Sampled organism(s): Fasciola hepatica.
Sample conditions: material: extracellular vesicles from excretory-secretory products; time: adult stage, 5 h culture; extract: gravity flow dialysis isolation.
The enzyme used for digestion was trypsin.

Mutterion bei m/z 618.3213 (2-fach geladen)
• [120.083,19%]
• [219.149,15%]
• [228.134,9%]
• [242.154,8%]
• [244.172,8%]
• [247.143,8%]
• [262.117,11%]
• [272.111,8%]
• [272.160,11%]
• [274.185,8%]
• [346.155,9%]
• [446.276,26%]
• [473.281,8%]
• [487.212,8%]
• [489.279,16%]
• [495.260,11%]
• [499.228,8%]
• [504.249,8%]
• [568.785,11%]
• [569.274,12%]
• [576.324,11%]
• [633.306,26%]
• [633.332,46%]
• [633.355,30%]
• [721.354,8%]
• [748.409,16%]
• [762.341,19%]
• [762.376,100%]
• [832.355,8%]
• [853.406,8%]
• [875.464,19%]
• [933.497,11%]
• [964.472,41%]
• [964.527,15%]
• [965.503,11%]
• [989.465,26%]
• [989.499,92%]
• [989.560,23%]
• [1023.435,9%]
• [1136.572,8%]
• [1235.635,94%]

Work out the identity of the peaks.
y2 (274.185), y4 (489.279), y6 (633.332), y7 (762.376), y8 (875.464), y10 (989.499), y10^2 (495.260), y11 (1136.572), y11^2 (568.785), b2 (247.143), a2 (219.149), precursor (1235.635), int QV (228.134), int FGG (262.117), F immonium (120.083)

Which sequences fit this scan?
VFGGLEGSSQVR [very strong]

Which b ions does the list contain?
b2.

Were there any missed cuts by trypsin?
There are none.